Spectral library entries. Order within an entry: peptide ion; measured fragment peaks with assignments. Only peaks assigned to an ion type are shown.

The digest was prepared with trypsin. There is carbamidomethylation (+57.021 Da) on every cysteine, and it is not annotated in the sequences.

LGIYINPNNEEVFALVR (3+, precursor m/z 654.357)
86.10: 60 imm L/I
257.16: 20 y2-NH3
274.19: 20 y2
419.27: 60 a4
447.27: 40 b4
458.31: 80 y4
605.39: 100 y5
644.34: 40 y11^2
692.84: 40 y12-NH3^2
704.45: 80 y6
833.50: 60 y7
962.53: 40 y8
982.51: 40 b9-NH3
1111.57: 40 b10-NH3
1270.64: 40 y11-NH3
Reliability: 0.99

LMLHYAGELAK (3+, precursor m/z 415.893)
84.08: 28 imm K-NH3
86.10: 28 imm L/I
104.05: 14 imm M
217.14: 86 a2
245.13: 42 b2
301.13: 14 int. HY
444.74: 56 y8^2
501.28: 100 y9^2
517.30: 28 y5
566.80: 100 y10^2
588.33: 28 y6
751.40: 86 y7
888.47: 42 y8
915.46: 14 b8
1001.56: 28 y9
Reliability: 0.98

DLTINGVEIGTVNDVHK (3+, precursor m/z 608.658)
86.10: 33 imm L/I
147.11: 33 y1
201.12: 100 a2
229.12: 33 b2
312.16: 33 b3-H2O
330.17: 49 b3
383.24: 33 y3
398.20: 16 y7-NH3^2
400.19: 33 int. NGVE
426.22: 16 y8-H2O^2
612.30: 33 y5
711.39: 33 y6
798.43: 33 y15^2
812.44: 33 y7
851.45: 49 y8-H2O
869.43: 65 y8
982.53: 65 y9
1093.58: 33 y10-H2O
Reliability: 0.99